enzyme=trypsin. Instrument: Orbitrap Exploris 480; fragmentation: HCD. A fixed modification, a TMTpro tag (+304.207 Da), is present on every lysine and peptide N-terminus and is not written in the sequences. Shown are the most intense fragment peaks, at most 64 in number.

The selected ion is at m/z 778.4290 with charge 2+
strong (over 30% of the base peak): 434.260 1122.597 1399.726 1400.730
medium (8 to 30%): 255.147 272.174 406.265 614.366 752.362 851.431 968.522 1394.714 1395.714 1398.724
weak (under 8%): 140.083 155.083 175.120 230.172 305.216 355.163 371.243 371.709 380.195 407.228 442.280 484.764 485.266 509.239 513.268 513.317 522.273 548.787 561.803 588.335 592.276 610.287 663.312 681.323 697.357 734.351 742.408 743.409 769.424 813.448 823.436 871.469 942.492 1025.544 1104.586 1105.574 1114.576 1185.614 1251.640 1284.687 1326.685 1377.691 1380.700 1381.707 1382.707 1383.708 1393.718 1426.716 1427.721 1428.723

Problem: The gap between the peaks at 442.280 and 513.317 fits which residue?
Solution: Difference 71.037, in line with alanine (A) (residue mass 71.037).

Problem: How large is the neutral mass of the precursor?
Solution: Mass (neutral) 1554.843 Da, computed as (m/z − 1.00728) × 2.

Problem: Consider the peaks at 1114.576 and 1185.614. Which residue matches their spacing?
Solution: Gap 71.038: alanine (A), residue mass 71.037.

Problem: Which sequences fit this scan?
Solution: EPGPGAETAAVPR
Assignment confidence: firm, 99%

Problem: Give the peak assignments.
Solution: 175.120 -> y1, 272.174 -> y2, 371.243 -> y3, 442.280 -> y4, 513.317 -> y5, 614.366 -> y6, 743.409 -> y7, 871.469 -> y9, 968.522 -> y10, 484.764 -> y10 2+, 1025.544 -> y11, 1122.597 -> y12, 561.803 -> y12 2+, 434.260 -> b1, 588.335 -> b3, 742.408 -> b5, 813.448 -> b6, 942.492 -> b7, 1114.576 -> b9, 1185.614 -> b10, 1284.687 -> b11, 255.147 -> y2-NH3, 1104.586 -> y12-H2O, 1105.574 -> y12-NH3, 406.265 -> a1, 769.424 -> p-H2O 2+, 155.083 -> PG internal, 355.163 -> PGAE internal, 380.195 -> PGPGA internal, 509.239 -> PGPGAE internal, 305.216 -> tag ion, 485.266 -> y10 2+ iso1

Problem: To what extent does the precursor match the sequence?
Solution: The m/z calculates to 778.4236, so the error is +6.9 ppm.

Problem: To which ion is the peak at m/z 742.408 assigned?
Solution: The ion b5 accounts for m/z 742.408: the first 5 residues (EPGPG), charge 1+.